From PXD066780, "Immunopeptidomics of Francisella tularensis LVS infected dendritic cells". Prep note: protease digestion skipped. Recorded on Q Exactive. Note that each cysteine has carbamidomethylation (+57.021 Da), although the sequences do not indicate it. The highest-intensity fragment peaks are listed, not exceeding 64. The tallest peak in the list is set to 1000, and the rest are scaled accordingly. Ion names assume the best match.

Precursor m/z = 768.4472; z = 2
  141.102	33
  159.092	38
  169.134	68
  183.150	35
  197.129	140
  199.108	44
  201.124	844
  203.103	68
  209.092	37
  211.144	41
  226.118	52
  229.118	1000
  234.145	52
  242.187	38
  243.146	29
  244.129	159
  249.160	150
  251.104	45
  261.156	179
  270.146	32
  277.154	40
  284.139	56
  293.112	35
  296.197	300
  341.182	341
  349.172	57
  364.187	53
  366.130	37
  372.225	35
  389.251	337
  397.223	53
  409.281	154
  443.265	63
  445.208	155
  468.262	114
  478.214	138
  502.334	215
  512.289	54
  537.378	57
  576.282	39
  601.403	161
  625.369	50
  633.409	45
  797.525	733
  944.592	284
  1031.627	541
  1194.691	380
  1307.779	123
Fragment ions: 261.156: y2 | 389.251: y3 | 502.334: y4 | 601.403: y5 | 797.525: y7 | 944.592: y8 | 1031.627: y9 | 1194.691: y10 | 1307.779: y11 | 229.118: b2 | 243.146: y2-H2O | 244.129: y2-NH3 | 372.225: y3-NH3 | 201.124: a2 | 169.134: internal-PV-CO | 197.129: internal-PV | 242.187: internal-IK | 249.160: internal-LY-CO | 251.104: internal-YS | 277.154: internal-LY | 296.197: internal-PVV | 364.187: internal-LYS | 409.281: internal-PVVI | 443.265: internal-FPVV | 537.378: internal-PVVIK
Best hit: DLLYSFPVVIKNK (prob. 99%)
Modified residues: none
Chemical formula: C74H118N16O19
Calculated monoisotopic mass: 1534.8759 Da
Mass error: +2.6 ppm
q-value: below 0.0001
Protein's organism: Mus musculus
Precursor neutral mass: 1534.880 Da